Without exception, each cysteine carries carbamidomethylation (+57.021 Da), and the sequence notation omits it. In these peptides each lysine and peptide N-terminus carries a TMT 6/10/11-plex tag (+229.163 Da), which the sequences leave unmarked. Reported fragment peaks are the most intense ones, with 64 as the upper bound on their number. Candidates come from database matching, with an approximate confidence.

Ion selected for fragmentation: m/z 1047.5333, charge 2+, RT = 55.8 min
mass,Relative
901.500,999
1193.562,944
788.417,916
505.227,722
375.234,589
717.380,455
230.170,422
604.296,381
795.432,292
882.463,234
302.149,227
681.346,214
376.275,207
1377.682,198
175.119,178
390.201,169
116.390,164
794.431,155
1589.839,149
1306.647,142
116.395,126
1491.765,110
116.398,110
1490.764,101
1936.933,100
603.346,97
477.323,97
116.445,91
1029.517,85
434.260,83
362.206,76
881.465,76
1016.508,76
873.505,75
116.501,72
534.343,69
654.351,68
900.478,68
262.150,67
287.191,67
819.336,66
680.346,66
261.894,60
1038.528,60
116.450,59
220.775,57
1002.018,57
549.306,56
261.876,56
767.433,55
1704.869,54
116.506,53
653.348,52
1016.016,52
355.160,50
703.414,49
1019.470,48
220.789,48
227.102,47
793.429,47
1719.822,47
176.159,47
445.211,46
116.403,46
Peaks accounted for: 175.119 (y1 +R); 262.150 (y2 +S); 375.234 (y3 +L); 603.346 (y5 +LD); 1193.562 (y10); 1306.647 (y11 +I); 1377.682 (y12 +A); 1490.764 (y13 +L); 1589.839 (y14 +V); 1704.869 (y15 +D); 390.201 (b1 +C); 505.227 (b2 +D); 604.296 (b3 +V); 717.380 (b4 +L); 788.417 (b5 +A); 901.500 (b6 +I); 1719.822 (b13); 680.346 (y12-H2O++); 362.206 (a1); 873.505 (a6); 1038.528 (p-H2O++); 302.149 (internal PFG); 230.170 (tag ion); 1491.765 (y13 isotope)
Shortlist:
  CDVLAIPFGCELDLSR (99%)
Precursor mass error: +1.5 ppm
Matched intensity: 67%
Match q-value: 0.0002
Residues whose order the peaks leave open: P7-E11, L12-D13

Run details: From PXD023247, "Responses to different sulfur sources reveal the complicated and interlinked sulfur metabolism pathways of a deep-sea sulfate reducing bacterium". The biological source of the sample is Oceanidesulfovibrio marinus. Conditions of this sample: run type: fraction series; strain: CS1; material: cells. Proteins were digested with trypsin. Instrument used: Q Exactive Plus. Fragmentation used: HCD.